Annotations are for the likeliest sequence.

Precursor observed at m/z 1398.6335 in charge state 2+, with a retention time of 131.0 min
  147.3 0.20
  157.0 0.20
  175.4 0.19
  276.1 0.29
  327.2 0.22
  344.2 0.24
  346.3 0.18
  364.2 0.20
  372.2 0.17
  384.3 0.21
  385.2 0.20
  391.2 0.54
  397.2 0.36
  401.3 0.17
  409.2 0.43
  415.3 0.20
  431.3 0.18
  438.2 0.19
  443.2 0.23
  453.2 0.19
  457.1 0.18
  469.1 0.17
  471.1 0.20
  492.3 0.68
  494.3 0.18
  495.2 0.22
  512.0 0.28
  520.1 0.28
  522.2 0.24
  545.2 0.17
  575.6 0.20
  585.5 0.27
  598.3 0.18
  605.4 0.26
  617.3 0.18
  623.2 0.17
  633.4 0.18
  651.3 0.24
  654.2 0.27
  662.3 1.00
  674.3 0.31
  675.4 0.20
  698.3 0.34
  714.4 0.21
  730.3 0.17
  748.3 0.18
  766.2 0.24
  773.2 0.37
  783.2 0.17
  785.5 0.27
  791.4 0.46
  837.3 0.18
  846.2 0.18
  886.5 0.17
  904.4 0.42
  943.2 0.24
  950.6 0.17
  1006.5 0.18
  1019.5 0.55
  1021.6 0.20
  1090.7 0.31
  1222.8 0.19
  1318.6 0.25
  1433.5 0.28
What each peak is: 662.3 -> y6 | 492.3 -> y4 | 1019.5 -> y9 | 391.2 -> y3 | 791.4 -> y7 | 409.2 -> b4 | 904.4 -> y8 | 1090.7 -> y10 | 276.1 -> y2 | 605.4 -> y5 | 1318.6 -> y12 | 651.3 -> b6 | 766.2 -> b7 | 522.2 -> b5 | 157.0 -> b2 | 494.3 -> a5 | 748.3 -> b7-H2O | 623.2 -> a6 | 886.5 -> y8-H2O | 950.6 -> y18-H2O^2 or b9
Ranking:
* GVC[+47.9847]TLEDLADQGIDDLADIEGLTDEK - fairly confident
Mods: trioxidation on C3
Molecular formula: C114H186N28O51S
Matched intensity: 42%
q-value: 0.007
Precursor neutral mass: 2795.252 Da

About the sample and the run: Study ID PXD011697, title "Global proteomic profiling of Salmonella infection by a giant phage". The sample: organism: Salmonella enterica serovar Typhimurium; material: cells; medium: M9CA medium with glucose. Cleaved with trypsin. Which instrument? Orbitrap Fusion Lumos. Expect fragment mass errors of up to 0.5 m/z.